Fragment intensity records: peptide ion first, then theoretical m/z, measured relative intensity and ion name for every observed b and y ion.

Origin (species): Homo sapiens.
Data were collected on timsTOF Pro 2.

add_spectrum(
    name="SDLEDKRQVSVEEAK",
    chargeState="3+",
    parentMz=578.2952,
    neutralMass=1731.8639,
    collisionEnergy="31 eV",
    peakList=[(203.066, 138, "b2+"), (218.150, 82, "y2+"), (288.155, 92, "y5++"), (316.150, 398, "b3+"), (347.193, 217, "y3+"), (422.712, 161, "b7++"), (445.193, 210, "b4+"), (476.235, 345, "y4+"), (486.741, 184, "b8++"), (523.285, 753, "y9++"), (536.275, 368, "b9++"), (560.220, 168, "b5+"), (575.304, 214, "y5+"), (579.791, 345, "b10++"), (587.333, 989, "y10++"), (629.325, 177, "b11++"), (644.846, 638, "y11++"), (662.336, 417, "y6+"), (693.847, 82, "b12++"), (709.368, 999, "y12++"), (758.368, 207, "b13++"), (761.404, 115, "y7+"), (765.910, 575, "y13++"), (823.423, 168, "y14++"), (844.416, 76, "b7+"), (889.463, 69, "y8+"), (972.474, 145, "b8+"), (1045.564, 72, "y9+"), (1071.543, 230, "b9+"), (1158.575, 299, "b10+"), (1173.659, 33, "y10+"), (1257.643, 76, "b11+"), (1288.686, 39, "y11+"), (1386.686, 151, "b12+")]
)

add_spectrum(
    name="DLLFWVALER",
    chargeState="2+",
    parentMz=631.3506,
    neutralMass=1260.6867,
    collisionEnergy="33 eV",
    peakList=[(229.118, 382, "b2+"), (342.202, 639, "b3+"), (417.246, 57, "y3+"), (488.283, 348, "y4+"), (489.271, 211, "b4+"), (587.351, 702, "y5+"), (675.350, 131, "b5+"), (773.430, 999, "y6+"), (774.419, 137, "b6+"), (845.456, 188, "b7+"), (920.499, 931, "y7+"), (1033.583, 57, "y8+")]
)

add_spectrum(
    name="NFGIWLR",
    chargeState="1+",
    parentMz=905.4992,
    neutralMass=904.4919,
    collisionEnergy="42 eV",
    peakList=[(288.203, 711, "y2+"), (319.140, 469, "b3+"), (432.224, 545, "b4+"), (587.366, 772, "y4+"), (618.303, 333, "b5+"), (644.388, 999, "y5+"), (731.388, 833, "b6+")]
)

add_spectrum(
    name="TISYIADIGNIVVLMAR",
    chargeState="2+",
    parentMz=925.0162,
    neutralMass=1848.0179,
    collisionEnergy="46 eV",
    peakList=[(302.171, 436, "b3+"), (465.234, 818, "b4+"), (578.318, 454, "b5+"), (764.383, 254, "b7+"), (972.566, 999, "y9+"), (1200.677, 218, "y11+"), (1271.714, 182, "y12+"), (1384.798, 418, "y13+"), (1634.893, 454, "y15+")]
)

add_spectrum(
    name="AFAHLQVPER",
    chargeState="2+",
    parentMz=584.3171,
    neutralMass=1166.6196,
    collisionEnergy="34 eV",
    peakList=[(401.214, 483, "y3+"), (427.209, 284, "b4+"), (500.283, 278, "y4+"), (540.293, 179, "b5+"), (628.341, 999, "y5+"), (668.352, 377, "b6+"), (741.425, 609, "y6+"), (767.420, 284, "b7+"), (878.484, 476, "y7+"), (949.521, 291, "y8+")]
)

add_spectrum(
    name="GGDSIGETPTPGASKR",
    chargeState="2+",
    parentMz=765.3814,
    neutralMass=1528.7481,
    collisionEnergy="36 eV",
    peakList=[(303.214, 766, "y2+"), (430.193, 999, "b5+"), (461.283, 766, "y4+"), (615.357, 329, "y6+"), (616.257, 178, "b7+"), (813.458, 575, "y8+"), (914.505, 342, "y9+"), (1043.548, 315, "y10+"), (1100.569, 397, "y11+")]
)

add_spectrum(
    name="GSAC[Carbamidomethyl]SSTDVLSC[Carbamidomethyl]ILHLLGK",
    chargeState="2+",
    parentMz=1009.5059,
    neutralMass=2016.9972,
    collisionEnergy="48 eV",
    peakList=[(204.134, 317, "y2+"), (216.098, 905, "b3+"), (317.218, 858, "y3+"), (376.129, 611, "b4+"), (430.302, 494, "y4+"), (463.161, 282, "b5+"), (550.193, 317, "b6+"), (567.361, 670, "y5+"), (651.240, 423, "b7+"), (680.445, 118, "y6+"), (766.267, 129, "b8+"), (793.529, 270, "y7+"), (865.336, 235, "b9+"), (953.560, 247, "y8+"), (978.420, 635, "b10+"), (1040.592, 999, "y9+"), (1065.452, 235, "b11+"), (1153.676, 952, "y10+"), (1252.745, 129, "y11+"), (1367.771, 247, "y12+"), (1451.651, 447, "b14+"), (1468.819, 494, "y13+"), (1555.851, 646, "y14+"), (1588.709, 270, "b15+"), (1642.883, 129, "y15+")]
)

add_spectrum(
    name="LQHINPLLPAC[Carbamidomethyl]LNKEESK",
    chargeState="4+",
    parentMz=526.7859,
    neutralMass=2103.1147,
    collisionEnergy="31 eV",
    peakList=[(303.672, 229, "b5++"), (352.198, 635, "b6++"), (363.187, 250, "y3+"), (379.209, 302, "b3+"), (492.230, 250, "y4+"), (492.293, 999, "b4+"), (504.245, 239, "y8++"), (539.763, 978, "y9++"), (588.290, 468, "y10++"), (606.336, 531, "b5+"), (620.325, 531, "y5+"), (644.832, 510, "y11++"), (734.368, 208, "y6+"), (847.452, 624, "y7+"), (1078.520, 541, "y9+")]
)

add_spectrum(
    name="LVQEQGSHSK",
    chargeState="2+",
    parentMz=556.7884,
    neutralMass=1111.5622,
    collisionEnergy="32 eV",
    peakList=[(213.160, 271, "b2+"), (341.218, 654, "b3+"), (371.204, 271, "y3+"), (515.257, 333, "y5+"), (643.316, 789, "y6+"), (772.358, 999, "y7+"), (900.417, 136, "y8+"), (999.485, 247, "y9+")]
)

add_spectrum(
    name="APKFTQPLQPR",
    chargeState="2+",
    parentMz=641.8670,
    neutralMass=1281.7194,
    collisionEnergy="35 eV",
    peakList=[(272.172, 611, "y2+"), (444.261, 681, "b4+"), (513.314, 999, "y4+"), (610.367, 552, "y5+"), (738.426, 623, "y6+"), (1011.562, 858, "b9+"), (1108.615, 447, "b10+")]
)